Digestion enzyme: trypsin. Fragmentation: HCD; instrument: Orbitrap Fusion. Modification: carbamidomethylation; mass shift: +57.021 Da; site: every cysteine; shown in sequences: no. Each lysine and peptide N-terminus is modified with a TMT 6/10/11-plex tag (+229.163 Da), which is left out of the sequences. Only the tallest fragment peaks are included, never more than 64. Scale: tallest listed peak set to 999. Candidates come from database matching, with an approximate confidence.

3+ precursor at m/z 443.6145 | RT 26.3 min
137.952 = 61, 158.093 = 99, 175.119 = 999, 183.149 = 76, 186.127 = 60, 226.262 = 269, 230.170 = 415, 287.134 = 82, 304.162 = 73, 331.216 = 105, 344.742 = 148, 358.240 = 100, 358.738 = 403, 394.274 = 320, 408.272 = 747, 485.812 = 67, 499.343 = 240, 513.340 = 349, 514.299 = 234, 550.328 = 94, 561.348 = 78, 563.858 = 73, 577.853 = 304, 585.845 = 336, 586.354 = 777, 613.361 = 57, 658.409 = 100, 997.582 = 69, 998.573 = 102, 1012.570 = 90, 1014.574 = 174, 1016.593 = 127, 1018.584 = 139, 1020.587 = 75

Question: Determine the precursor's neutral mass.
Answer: 1327.822 Da. Working: subtract the proton mass 1.00728 from the m/z, then multiply by 3.

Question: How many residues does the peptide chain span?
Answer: A total of 7 residues.

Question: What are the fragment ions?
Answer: y1 (175.119), y2 (304.162), y4 (514.299), y5 (613.361), y6^2+ (485.812), b2^2+ (358.738), b3^2+ (408.272), b5^2+ (513.340), b6^2+ (577.853), y1-NH3 (158.093), y2-NH3 (287.134), a1 (331.216), tag ion (230.170)

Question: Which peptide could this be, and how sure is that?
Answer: EKVPLER (0.98)